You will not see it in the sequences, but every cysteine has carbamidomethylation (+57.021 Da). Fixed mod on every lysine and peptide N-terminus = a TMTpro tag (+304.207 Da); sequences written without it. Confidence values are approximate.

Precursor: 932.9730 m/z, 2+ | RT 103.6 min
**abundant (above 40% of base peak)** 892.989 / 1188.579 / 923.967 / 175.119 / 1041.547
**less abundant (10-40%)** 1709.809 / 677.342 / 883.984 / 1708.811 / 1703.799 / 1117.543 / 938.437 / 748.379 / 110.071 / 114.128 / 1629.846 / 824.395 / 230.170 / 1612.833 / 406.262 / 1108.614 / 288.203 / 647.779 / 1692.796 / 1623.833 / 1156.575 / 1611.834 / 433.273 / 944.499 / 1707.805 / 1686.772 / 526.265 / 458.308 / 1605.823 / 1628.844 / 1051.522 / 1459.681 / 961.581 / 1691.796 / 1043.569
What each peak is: 175.119 = y1, 288.203 = y2, 406.262 = b1, 458.308 = y4, 824.395 = b5, 883.984 = precursor-H3PO4²⁺, 923.967 = precursor-H2O²⁺, 938.437 = b6, 1041.547 = y8, 1051.522 = b7, 1156.575 = y9, 1459.681 = y12
Call: TSSEDNLY[+79.9663]LAVLR
Certainty: 99%
Formula: C72[13C]7H131N18[15N]2O29P | Calculated monoisotopic mass: 1863.9304 Da | Bond coverage: 8 of 12 | Taxon: Homo sapiens | Stretches of unproven order: S2-E4, Y8-L9, A10-V11

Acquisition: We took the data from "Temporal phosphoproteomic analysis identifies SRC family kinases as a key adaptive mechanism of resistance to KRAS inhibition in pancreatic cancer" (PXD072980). Organism(s): Homo sapiens. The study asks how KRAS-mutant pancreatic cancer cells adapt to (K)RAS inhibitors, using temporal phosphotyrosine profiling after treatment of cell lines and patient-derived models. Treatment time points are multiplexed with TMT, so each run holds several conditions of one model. Recorded for this sample: strain: Panc 04.03; material: pancreatic cancer cells. Protease used: trypsin. Fragmentation: HCD; instrument: Orbitrap Exploris 480.